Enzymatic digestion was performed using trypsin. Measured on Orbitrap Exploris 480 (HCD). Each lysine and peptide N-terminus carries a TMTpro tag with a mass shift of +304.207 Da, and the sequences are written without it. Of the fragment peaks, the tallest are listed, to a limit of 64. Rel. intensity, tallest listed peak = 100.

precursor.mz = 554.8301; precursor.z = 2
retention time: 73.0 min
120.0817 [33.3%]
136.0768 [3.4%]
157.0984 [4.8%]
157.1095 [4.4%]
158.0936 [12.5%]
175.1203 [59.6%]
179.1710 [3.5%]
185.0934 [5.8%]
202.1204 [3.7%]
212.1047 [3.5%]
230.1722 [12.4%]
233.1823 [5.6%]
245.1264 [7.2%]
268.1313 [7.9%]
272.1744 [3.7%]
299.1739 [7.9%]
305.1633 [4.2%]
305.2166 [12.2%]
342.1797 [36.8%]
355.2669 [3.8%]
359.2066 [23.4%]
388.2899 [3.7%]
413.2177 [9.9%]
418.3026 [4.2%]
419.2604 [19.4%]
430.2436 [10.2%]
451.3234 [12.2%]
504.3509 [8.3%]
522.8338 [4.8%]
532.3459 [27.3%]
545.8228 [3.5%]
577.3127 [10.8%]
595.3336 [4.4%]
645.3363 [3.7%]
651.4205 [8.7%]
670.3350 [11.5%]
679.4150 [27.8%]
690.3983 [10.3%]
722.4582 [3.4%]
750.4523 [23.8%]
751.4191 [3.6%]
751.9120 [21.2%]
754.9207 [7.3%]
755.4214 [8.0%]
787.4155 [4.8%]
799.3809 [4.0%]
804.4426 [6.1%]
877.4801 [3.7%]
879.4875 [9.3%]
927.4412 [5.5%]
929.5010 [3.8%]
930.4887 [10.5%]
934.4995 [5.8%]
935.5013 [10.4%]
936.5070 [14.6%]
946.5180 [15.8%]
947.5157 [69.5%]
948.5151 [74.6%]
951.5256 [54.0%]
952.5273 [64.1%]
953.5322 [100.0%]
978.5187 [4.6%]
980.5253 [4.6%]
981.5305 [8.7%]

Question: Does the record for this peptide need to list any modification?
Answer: No reportable modification.

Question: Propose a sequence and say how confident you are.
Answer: NLFAPSR (confidence 95%)

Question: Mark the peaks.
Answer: 120.08 imm(F) | 157.11 y1-H2O | 158.09 y1-NH3 | 175.12 y1 | 245.13 y2-NH3 | 305.22 tag ion | 342.18 y3-NH3 | 359.21 y3 | 413.22 y4-NH3 | 419.26 b1 | 430.24 y4 | 504.35 a2 | 532.35 b2 | 545.82 p-H2O 2+ | 577.31 y5 | 651.42 a3 | 679.42 b3 | 690.40 y6 | 722.46 a4 | 750.45 b4

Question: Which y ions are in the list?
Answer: y1, y3, y4, y5 and y6.

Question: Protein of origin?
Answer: Phosphatidate phosphatase LPIN2 (Lpin2, Q99PI5), residues 793 to 799.

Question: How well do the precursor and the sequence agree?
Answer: Taking 554.8253 as the calculated m/z, the error equals +8.6 ppm.